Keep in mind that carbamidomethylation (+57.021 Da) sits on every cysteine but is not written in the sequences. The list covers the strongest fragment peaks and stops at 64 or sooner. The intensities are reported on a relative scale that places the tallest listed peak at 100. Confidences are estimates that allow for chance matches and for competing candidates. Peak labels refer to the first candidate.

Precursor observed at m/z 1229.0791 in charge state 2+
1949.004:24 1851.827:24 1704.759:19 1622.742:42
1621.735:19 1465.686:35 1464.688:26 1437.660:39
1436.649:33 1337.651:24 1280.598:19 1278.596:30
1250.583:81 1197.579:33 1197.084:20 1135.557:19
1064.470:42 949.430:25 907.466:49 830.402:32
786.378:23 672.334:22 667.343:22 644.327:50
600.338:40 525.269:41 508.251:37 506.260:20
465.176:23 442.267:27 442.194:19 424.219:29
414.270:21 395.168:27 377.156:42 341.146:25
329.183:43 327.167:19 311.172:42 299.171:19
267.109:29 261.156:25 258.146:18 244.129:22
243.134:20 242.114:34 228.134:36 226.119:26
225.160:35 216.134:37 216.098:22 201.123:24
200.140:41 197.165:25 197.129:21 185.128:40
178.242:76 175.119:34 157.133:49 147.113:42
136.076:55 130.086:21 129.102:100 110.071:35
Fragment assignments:
  129.102 y1-H2O
  130.086 y1-NH3
  136.076 imm(Y)
  147.113 y1
  157.133 a2
  185.128 b2
  244.129 y2-NH3
  261.156 y2
  424.219 y3
  465.176 DWY internal
  525.269 y4
  644.327 b6
  672.334 y5
  786.378 y6
  830.402 b7
  949.430 y7
  1064.470 y8
  1278.596 y10
  1280.598 b10
  1464.688 y11
  1465.686 y11 iso1
Candidate sequences:
  AIESKDWYWTIDYNFTYNK, confident
PTMs: none
Monoisotopic mass: 2456.1325 Da
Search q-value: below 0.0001
Order not shown by the fragments: A1-I2, E3-D6

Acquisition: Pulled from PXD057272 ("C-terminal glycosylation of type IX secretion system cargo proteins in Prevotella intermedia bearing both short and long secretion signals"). Sample from Prevotella intermedia ATCC 25611 = DSM 20706. Conditions of this sample: strain: ATCC 25611; medium: brain-heart infusion and tryptic soy broth with hemin, vitamin K and cysteine; time: 24 h growth. Protein digestion was performed with trypsin. Note that the instrument was Orbitrap Fusion Lumos.